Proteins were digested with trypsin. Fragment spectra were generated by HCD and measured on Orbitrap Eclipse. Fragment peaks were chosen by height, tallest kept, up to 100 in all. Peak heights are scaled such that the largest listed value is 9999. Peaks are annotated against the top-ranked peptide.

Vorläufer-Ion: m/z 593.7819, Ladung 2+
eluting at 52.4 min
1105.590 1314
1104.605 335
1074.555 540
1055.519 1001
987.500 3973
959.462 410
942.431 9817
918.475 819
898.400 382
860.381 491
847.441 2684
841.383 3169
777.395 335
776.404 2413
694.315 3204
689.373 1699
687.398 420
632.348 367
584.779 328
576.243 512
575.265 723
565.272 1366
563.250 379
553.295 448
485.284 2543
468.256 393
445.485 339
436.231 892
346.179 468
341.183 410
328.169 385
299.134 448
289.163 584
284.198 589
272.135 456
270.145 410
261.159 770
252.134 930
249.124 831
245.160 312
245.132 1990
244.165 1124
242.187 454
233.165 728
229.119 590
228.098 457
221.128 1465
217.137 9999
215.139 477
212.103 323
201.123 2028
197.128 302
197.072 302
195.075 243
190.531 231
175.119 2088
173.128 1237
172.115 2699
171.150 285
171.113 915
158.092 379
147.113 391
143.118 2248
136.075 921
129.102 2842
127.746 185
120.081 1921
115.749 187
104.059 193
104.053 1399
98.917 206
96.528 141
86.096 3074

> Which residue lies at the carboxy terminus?
Arginine, written R.

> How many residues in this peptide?
Residue count: 9.

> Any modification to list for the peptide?
No modification to report.

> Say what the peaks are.
175.12  y(1)
289.16  y(2)
436.23  y(3)
565.27  y(4)
694.32  y(5)
841.38  y(6)
942.43  y(7)
1055.52  y(8)
245.13  b(2)
346.18  b(3)
898.40  b(7)
158.09  y(1)-NH3
272.14  y(2)-NH3
328.17  b(3)-H2O
217.14  a(2)
584.78  precursor-H2O++
197.13  internal IT-H2O
215.14  internal IT
221.13  internal TF-CO
249.12  internal TF
86.10  imm(L/I)
104.05  imm(M)
120.08  imm(F)

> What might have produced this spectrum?
MITFEEFNR, secure

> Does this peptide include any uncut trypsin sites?
Missed sites: 0.

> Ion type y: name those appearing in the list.
y1, y2, y3, y4, y5, y6, y7 and y8.

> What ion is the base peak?
m/z 217.137 represents a(2), namely the first 2 residues (MI), charge 1+, minus CO.